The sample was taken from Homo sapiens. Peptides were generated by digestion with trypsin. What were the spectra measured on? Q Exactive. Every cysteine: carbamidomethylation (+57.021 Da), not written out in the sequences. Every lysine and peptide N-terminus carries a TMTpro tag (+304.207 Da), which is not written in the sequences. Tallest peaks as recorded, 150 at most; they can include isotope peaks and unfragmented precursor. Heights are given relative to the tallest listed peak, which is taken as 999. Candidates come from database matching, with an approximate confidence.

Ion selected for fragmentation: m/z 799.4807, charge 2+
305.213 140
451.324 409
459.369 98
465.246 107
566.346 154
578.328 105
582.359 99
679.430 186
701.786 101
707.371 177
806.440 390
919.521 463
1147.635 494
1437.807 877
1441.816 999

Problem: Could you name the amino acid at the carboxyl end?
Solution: The residue is lysine (K).

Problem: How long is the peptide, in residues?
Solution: Number of residues: 8.

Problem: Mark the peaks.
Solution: 451.32 = y_1, 566.35 = y_2, 679.43 = y_3, 465.25 = b_1, 578.33 = b_2, 707.37 = b_3, 806.44 = b_4, 919.52 = b_5, 1147.64 = b_7, 305.21 = tag ion

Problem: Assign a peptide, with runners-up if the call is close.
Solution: CIEVLIDK (confidence 99%)

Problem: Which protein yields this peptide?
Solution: Cullin-2 (CUL2, Q13617), residues 721 to 728.

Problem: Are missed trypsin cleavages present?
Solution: None present.

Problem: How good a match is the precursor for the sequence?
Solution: Compared with the calculated m/z (799.4776), the error amounts to +3.9 ppm.

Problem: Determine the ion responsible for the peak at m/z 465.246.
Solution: The m/z 465.246 peak is b_1, meaning the first residue (C), charge 1+.